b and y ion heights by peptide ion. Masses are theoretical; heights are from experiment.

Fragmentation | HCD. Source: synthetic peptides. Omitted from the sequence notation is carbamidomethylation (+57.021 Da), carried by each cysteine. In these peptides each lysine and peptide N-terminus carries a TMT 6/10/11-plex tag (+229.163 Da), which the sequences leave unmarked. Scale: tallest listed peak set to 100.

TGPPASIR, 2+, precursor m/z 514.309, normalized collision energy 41
175.119 100 y1
288.203 10 y2
331.218 26 b1
375.235 3 y3
388.239 60 b2
485.292 17 b3
543.325 8 y5
640.378 19 y6
653.382 32 b5
697.399 34 y7
740.414 44 b6

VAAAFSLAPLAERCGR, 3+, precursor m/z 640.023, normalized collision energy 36
175.119 20 y1
232.140 6 y2
274.640 44 y4²⁺
329.239 36 b1
339.161 2 y5²⁺
374.680 5 y6²⁺
392.171 12 y3
400.276 22 b2
431.222 2 y7²⁺
471.313 29 b3
479.748 62 y8²⁺
515.267 23 y9²⁺
542.350 73 b4
548.272 9 y4
571.809 8 y10²⁺
615.325 11 y11²⁺
677.315 3 y5
688.859 12 y12²⁺
689.418 47 b5
724.377 18 y13²⁺
759.896 25 y14²⁺
763.948 5 b13²⁺
776.450 100 b6
795.414 77 y15²⁺
843.964 3 b14²⁺
861.436 3 y7
872.474 17 b15²⁺
889.534 24 b7
958.489 42 y8
960.572 36 b8
1029.526 10 y9
1142.610 4 y10
1229.642 5 y11
1370.788 3 b12
1376.710 3 y12
1447.747 1 y13

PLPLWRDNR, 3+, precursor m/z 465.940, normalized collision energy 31
175.119 11 y1
289.162 77 y2
327.223 1 b1
373.688 1 y5²⁺
404.189 5 y3
440.307 40 b2
478.757 6 y7²⁺
496.816 5 b6²⁺
535.299 1 y8²⁺
554.329 100 b7²⁺
611.351 11 b8²⁺
650.444 15 b4
836.523 2 b5
956.506 2 y7

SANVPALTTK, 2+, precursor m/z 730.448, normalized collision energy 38
317.202 24 b1
376.276 27 y1
388.239 23 b2
430.276 1 y6²⁺
477.323 20 y2
502.282 100 b3
572.350 1 y9²⁺
578.371 20 y3
601.351 44 b4
691.455 10 y4
698.403 2 b5
762.492 4 y5
769.441 7 b6
859.545 48 y6
882.525 4 b7
958.613 3 y7
983.572 2 b8
1072.656 2 y8
1143.693 1 y9

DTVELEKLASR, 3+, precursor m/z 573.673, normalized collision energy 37
175.119 55 y1
262.151 6 y2
333.188 8 y3
345.197 33 b1
402.269 32 y5²⁺
446.245 20 b2
523.332 46 y7²⁺
545.313 44 b3
587.853 15 y8²⁺
637.388 100 y9²⁺
674.356 77 b4
687.911 78 y10²⁺
693.916 54 b8²⁺
729.434 42 b9²⁺
772.950 82 b10²⁺
787.440 24 b5
803.530 6 y5
916.482 26 b6
932.573 10 y6
1045.657 8 y7
1174.699 11 y8

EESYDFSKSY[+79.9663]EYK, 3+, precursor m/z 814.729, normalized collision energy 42
359.213 71 b1
376.276 75 y1
488.255 64 b2
539.339 49 y2
575.287 42 b3
668.382 18 y3
678.354 7 y6²⁺
721.870 4 y7²⁺
722.872 11 b8²⁺
738.351 15 b4
766.388 7 b9²⁺
795.404 9 y8²⁺
853.378 100 b5
911.411 8 y4
952.424 4 b11²⁺
998.443 18 y5
1000.446 17 b6
1042.487 3 y12²⁺
1087.478 13 b7

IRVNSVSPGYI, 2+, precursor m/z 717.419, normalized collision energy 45
132.102 32 y1
295.165 76 y2
343.254 100 b1
352.187 8 y3
400.253 71 b5²⁺
449.239 24 y4
449.787 38 b6²⁺
493.303 59 b7²⁺
499.355 41 b2
541.830 14 b8²⁺
570.340 25 b9²⁺
598.424 11 b3
712.467 24 b4
799.499 50 b5
898.567 21 b6
985.599 24 b7
1082.652 8 b8
1139.673 16 b9

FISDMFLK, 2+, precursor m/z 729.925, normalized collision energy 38
376.276 77 y1
377.239 100 b1
485.267 1 y6²⁺
489.360 33 y2
490.323 33 b2
577.355 12 b3
636.428 22 y3
692.382 74 b4
767.469 40 y4
823.422 24 b5
882.496 9 y5
969.528 25 y6
970.491 27 b6
1082.612 15 y7
1083.575 15 b7

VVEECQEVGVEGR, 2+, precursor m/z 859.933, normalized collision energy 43
175.119 38 y1
232.140 83 y2
329.239 100 b1
361.183 12 y3
428.307 43 b2
460.251 6 y4
517.273 19 y5
557.350 38 b3
616.341 27 y6
686.392 35 b4
745.384 7 y7
846.423 15 b5
873.442 4 y8
974.481 11 b6
1033.473 9 y9
1103.524 12 b7
1162.516 8 y10
1202.592 2 b8
1259.614 2 b9
1291.558 5 y11
1390.627 7 y12

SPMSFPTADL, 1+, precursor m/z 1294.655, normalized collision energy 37
132.102 2 y1
247.129 7 y2
317.202 97 b1
318.166 2 y3
414.255 7 b2
419.214 2 y4
516.266 18 y5
545.295 52 b3
632.328 100 b4
663.335 3 y6
779.396 25 b5
876.449 2 b6
977.496 4 b7
978.460 1 y9
1163.560 4 b9